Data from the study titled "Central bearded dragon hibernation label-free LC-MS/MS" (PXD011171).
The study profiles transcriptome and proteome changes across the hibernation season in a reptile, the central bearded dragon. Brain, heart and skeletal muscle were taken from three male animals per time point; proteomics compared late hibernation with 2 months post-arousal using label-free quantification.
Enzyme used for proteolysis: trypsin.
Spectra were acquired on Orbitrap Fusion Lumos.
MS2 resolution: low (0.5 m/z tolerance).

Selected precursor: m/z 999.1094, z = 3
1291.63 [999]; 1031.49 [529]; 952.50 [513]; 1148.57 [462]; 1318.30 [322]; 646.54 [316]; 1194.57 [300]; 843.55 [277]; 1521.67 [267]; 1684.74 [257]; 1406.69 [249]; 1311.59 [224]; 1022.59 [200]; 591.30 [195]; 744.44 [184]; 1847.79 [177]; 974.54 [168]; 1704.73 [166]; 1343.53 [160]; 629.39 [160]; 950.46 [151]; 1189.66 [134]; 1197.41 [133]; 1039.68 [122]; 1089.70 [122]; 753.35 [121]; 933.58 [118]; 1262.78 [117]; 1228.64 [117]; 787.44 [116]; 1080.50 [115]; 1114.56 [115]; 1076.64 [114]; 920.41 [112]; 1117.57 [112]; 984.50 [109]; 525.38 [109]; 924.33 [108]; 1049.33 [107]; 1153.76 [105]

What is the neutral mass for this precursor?
2994.306 Da, which is the difference m/z − 1.00728 multiplied by 3.

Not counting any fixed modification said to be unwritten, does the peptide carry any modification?
Modifications to report: none.

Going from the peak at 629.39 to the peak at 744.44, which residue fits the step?
Here the gap is 115.05, a match for aspartate (D) with its residue mass of 115.03.

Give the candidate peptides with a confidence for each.
TPYPTGYGDPVYYDDPYGMVDYYKR (prob. 99%)

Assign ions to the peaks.
1291.63 = y10, 1031.49 = y8, 952.50 = b9, 1148.57 = b11, 646.54 = y10^2+, 1194.57 = y9, 843.55 = y6, 1521.67 = y12, 1684.74 = y13, 1406.69 = y11, 1311.59 = b12, 1022.59 = y16^2+, 744.44 = y5, 1847.79 = y14, 974.54 = y7, 1704.73 = b15, 629.39 = y4, 1117.57 = b20-H2O^2+, 525.38 = b10^2+, 924.33 = y14^2+

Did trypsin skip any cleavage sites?
1: after K24.